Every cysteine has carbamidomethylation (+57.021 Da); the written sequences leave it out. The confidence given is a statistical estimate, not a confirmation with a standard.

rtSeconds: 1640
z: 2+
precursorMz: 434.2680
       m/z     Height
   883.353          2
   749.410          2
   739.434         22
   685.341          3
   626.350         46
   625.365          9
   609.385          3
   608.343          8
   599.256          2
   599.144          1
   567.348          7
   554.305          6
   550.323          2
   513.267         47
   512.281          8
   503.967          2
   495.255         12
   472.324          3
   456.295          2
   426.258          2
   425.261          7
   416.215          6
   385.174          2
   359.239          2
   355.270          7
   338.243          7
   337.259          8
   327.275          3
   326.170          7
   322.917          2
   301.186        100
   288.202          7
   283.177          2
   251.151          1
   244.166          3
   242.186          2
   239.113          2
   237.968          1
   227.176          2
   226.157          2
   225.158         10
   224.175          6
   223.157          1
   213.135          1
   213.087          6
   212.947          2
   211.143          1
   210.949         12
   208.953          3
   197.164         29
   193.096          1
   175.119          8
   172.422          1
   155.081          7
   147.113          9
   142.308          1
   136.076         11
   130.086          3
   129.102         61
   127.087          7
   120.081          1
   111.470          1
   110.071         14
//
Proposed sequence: KILPN(+0.98)GPK [very strong]
Modifications: deamidation on N5; Monoisotopic mass: 866.5226 Da; Precursor error: -1.3 ppm; Matched intensity: 70%; Source protein: SWI/SNF-related matrix-associated actin-dependent regulator of chromatin subfamily E member 1-related (HMG20B, Q9P0W2)
Interpreted peaks:
ion	m/z
int. GP-CO	127.087
y1-H2O	129.102
y1-NH3	130.086
y1	147.113
int. GP	155.081
int. LP	211.143
int. PN(+0.98)	213.087
b2-H2O	224.175
b2-NH3	225.158
int. IL	227.176
b2	242.186
y2	244.166
y3-H2O	283.177
y3	301.186
int. LPN(+0.98)	326.170
a3	327.275
b3-H2O	337.259
b3-NH3	338.243
b3	355.270
y4	416.215
precursor-H2O++	425.261
y5	513.267
b5-NH3	550.323
b5	567.348
y6	626.350
y7	739.434

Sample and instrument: Sample: Homo sapiens. Cleaved with trypsin. Fragmentation technique: HCD.